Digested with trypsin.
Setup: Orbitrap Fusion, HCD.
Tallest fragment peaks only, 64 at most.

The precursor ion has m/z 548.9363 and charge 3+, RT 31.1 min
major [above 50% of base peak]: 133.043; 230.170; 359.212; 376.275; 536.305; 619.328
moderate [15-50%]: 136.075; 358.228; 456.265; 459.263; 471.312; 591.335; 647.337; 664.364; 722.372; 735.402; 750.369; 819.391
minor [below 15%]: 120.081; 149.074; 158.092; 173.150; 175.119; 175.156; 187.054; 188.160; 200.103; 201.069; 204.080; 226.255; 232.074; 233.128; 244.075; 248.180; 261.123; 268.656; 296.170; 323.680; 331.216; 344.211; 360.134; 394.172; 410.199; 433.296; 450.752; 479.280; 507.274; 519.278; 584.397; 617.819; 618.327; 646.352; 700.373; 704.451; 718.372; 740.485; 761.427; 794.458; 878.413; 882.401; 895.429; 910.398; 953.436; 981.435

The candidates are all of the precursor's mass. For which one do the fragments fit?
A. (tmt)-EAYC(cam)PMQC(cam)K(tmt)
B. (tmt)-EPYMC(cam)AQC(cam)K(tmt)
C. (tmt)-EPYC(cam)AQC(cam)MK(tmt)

The answer is B, (tmt)-EPYMC(cam)AQC(cam)K(tmt).

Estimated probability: 0.99
Labelled peaks: 133.043: imm. C(cam), 136.075: imm. Y, 200.103: AQ internal, 204.080: C(cam)A-CO internal, 230.170: intact tag, 232.074: C(cam)A internal, 233.128: PY-CO internal, 261.123: PY internal, 268.656: y2++, 331.216: a1+, 359.212: b1+, 360.134: C(cam)AQ internal, 376.275: y1+, 456.265: b2+, 519.278: y2-NH3+, 536.305: y2+, 591.335: a3+, 619.328: b3+, 646.352: y3-H2O+, 647.337: y3-NH3+, 664.364: y3+, 718.372: y4-NH3+, 722.372: a4+, 735.402: y4+, 750.369: b4+, 878.413: y5-NH3+, 882.401: a5+, 895.429: y5+, 910.398: b5+, 953.436: a6+, 981.435: b6+